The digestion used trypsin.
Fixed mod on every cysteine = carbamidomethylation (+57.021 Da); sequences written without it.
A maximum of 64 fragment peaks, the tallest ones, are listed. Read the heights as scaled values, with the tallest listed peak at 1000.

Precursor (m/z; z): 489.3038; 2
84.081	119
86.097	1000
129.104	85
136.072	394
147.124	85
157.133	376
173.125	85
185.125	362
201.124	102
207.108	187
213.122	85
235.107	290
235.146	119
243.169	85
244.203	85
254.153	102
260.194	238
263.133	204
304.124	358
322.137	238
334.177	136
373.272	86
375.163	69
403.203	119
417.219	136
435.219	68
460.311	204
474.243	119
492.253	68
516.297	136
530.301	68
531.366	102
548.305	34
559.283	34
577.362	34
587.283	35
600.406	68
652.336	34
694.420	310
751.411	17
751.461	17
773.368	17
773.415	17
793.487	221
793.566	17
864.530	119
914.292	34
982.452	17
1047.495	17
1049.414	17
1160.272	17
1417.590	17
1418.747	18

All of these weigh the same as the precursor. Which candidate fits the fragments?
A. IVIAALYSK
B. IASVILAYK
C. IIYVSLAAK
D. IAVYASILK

Choose D, IAVYASILK.

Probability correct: 0.99
Matched peaks:
imm(K-NH3): 84.081
imm(L/I): 86.097
y1-H2O: 129.104
a2: 157.133
SI-CO internal: 173.125
b2: 185.125
SI internal: 201.124
YA internal: 235.107
y2-NH3: 243.169
y2: 260.194
YAS-H2O internal: 304.124
YAS internal: 322.137
AVY internal: 334.177
y3: 373.272
YASI internal: 435.219
y4: 460.311
y5: 531.366
y6: 694.420
y7: 793.487
y8: 864.530